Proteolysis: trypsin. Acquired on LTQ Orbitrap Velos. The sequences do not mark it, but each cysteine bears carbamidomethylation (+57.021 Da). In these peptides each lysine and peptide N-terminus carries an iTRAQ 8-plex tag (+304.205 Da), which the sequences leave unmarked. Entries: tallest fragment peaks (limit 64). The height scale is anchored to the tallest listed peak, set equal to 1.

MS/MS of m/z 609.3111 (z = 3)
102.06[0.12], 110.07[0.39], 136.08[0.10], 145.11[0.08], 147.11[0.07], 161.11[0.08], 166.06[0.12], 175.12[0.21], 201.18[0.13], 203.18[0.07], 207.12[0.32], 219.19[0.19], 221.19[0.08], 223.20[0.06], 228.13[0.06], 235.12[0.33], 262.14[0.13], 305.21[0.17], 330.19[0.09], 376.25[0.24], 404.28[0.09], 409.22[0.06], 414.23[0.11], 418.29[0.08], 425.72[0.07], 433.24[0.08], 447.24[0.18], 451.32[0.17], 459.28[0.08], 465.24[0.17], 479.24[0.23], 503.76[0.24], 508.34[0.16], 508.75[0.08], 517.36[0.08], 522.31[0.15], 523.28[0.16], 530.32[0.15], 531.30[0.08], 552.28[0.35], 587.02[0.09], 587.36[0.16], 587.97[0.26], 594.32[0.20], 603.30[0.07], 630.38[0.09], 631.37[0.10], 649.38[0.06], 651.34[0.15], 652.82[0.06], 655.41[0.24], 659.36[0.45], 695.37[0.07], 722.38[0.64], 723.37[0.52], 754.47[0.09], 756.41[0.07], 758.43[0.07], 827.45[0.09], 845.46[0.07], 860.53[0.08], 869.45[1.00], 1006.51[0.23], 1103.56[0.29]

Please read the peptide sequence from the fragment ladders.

Neutral mass 1824.911 Da (precursor m/z 609.3111, 3+).

y ions read from the C-terminal end; the starting point is water plus a proton (19.018):
y1 175.12: +156.10 = R
y3 409.22: +234.10 = perhaps A + Y, or F + S, or H + P (order unknown)
y4 522.31: +113.09 = L/I
y5 651.34: +129.03 = E
y6 722.38: +71.04 = A
y7 869.45: +147.07 = F
y8 1006.51: +137.06 = H
y9 1103.56: +97.05 = P
The last y ion falls 722.36 short of MH+, which corresponds to a stretch that the mass alone does not identify

b ladder as read from the N-terminus, with a proton (1.007) as the base:
b1 376.25: +375.24 = A with the terminal +304.21
b2 523.28: +147.03 = M(+15.99)
b3 594.32: +71.04 = A
b4 723.37: +129.05 = E

Partial sequence: AM[+15.9949]AEPHFAEL<gap 234.10>R. Read L as L or I.

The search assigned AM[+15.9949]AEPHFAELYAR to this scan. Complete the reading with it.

234.10 = YA (calculated 234.100)
Whole peptide: calculated 1824.914 Da, measured 1824.911.

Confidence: almost certain
Explained peaks: 869.45 y7, 722.38 y6, 723.37 b4, 659.36 b4-CH4SO, 110.07 immonium H, 552.28 y9²⁺, 235.12 int(PH), 207.12 int(PH-CO), 1103.56 y9, 503.76 y8²⁺, 376.25 b1, 1006.51 y8, 479.24 b6²⁺, 175.12 y1, 594.32 b3, 305.21 tag ion, 523.28 b2, 651.34 y5, 522.31 y4, 530.32 b3-CH4SO, 102.06 immonium E, 136.08 immonium Y, 459.28 b2-CH4SO, 695.37 a4, 603.30 precursor-H2O³⁺, 756.41 b5-CH4SO, 409.22 y3, 652.82 b9²⁺